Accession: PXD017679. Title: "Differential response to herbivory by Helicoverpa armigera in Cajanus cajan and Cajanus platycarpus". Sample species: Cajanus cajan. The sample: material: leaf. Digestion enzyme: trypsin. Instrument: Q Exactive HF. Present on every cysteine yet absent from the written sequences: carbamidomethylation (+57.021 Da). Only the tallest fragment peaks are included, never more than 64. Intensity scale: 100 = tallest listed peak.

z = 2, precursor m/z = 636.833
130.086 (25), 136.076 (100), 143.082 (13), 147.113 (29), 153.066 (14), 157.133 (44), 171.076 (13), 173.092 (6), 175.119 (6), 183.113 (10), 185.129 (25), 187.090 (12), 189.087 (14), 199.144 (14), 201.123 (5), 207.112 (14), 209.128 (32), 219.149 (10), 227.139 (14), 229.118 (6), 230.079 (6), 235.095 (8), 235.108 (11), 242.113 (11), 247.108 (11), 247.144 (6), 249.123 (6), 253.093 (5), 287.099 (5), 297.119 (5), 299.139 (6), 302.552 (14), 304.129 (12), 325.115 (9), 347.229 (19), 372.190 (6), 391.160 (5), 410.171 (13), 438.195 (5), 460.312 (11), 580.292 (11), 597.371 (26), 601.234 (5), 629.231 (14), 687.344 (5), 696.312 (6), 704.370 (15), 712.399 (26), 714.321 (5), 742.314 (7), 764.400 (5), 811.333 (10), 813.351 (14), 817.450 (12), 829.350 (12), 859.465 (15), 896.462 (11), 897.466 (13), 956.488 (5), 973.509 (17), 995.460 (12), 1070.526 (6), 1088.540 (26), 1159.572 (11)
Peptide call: LADNFDHLSIK
Match confidence: confident
Backbone bonds with an ion: 9 of 10; Source protein: S-methyl-5-thioribose kinase (KK1_008044, A0A151U7P3); Residues: 28-38; Taxon: Cajanus cajan; Precursor neutral mass: 1271.651 Da; Order not fixed by the main ion series: S9-I10
Fragment annotation: {"y1-NH3": 130.086, "y1": 147.113, "a2": 157.133, "b2": 185.129, "y3": 347.229, "y4": 460.312, "y10^2": 580.292, "y5": 597.371, "y6": 712.399, "b7": 813.351, "y7": 859.465, "y8-NH3": 956.488, "y8": 973.509, "b9-H2O": 995.460, "y9-H2O": 1070.526, "y9": 1088.540, "y10": 1159.572}